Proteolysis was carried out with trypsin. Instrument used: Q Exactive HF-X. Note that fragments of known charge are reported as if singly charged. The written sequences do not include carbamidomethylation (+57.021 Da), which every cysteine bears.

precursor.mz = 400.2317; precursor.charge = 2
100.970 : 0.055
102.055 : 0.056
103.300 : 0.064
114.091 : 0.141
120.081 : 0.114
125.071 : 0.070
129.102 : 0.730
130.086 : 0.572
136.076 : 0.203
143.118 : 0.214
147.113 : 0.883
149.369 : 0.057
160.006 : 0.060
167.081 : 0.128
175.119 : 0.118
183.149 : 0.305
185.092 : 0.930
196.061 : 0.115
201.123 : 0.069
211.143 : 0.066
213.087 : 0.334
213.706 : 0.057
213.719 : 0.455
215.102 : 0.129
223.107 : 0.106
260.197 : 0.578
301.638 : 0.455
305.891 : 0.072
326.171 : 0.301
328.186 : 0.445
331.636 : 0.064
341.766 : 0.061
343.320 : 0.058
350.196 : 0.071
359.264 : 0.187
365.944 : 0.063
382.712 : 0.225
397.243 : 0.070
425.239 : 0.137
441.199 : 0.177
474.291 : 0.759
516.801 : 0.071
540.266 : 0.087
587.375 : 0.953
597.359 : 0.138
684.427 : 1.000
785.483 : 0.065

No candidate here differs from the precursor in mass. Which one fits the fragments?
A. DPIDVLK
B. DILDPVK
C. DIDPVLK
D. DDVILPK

Option A.

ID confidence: almost certain, 99%
Peak identities: y1-H2O = 129.10; y1-NH3 = 130.09; y1 = 147.11; int PI-CO = 183.15; a2 = 185.09; int PI = 211.14; b2 = 213.09; int DV = 215.10; y2 = 260.20; b3 = 326.17; int IDV = 328.19; y3 = 359.26; int PIDV = 425.24; b4 = 441.20; y4 = 474.29; b5 = 540.27; y5 = 587.38; y6 = 684.43